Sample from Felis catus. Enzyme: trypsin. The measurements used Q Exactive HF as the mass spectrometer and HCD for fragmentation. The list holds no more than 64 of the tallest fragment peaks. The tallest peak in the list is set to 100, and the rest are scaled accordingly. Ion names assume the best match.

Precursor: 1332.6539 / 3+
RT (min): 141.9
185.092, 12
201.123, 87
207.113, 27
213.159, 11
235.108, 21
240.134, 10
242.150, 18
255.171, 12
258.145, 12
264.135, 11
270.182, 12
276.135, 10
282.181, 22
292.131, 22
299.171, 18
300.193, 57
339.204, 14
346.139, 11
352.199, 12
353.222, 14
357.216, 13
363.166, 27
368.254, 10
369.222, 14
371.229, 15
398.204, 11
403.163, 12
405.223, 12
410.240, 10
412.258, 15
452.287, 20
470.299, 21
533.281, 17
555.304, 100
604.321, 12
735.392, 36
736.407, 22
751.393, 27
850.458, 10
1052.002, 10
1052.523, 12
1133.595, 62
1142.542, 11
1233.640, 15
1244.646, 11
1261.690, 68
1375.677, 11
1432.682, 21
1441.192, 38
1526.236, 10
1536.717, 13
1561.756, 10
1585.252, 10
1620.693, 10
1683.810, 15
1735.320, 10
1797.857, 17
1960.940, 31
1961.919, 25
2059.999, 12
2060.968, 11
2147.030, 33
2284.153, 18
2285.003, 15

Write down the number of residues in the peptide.
Its length is 35 residues.

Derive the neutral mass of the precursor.
Evaluating 3 × (m/z − 1.00728) gives 3994.940 Da.

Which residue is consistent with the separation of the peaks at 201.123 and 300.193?
They sit 99.070 apart, and that matches valine (V) (residue mass 99.068).

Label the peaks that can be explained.
405.223: y3, 533.281: y4, 604.321: y5, 751.393: y6, 850.458: y7, 1133.595: y9, 1261.690: y10, 1536.717: y12, 1683.810: y13, 1797.857: y14, 1960.940: y15, 2059.999: y16, 2147.030: y17, 1142.542: y18(2+), 1441.192: y24(2+), 1526.236: y26(2+), 1561.756: y27(2+), 201.123: b2, 300.193: b3, 470.299: b5, 1244.646: y10-NH3, 1432.682: y24-NH3(2+), 282.181: b3-H2O, 452.287: b5-H2O, 185.092: int PS, 213.159: int LV, 242.150: int LQ, 264.135: int QY-CO, 270.182: int VIG, 292.131: int QY, 299.171: int GLQ, 339.204: int AGIP, 398.204: int PSVN, 412.258: int IGLQ

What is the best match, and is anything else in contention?
1) SLVIGLQYAGIPSVNSLHSVYNFC[+57.0215]DKPWVFAQMVR | 90%
Likely also present: SFQYADIYEQMMLTGLGPAC[+57.0215]PTREPPLGAAGDWPPR, charge 3, m/z 1331.65; its peaks: 235.108: b2, 363.166: b3, 369.222: y3, 555.304: y4, 1233.640: y12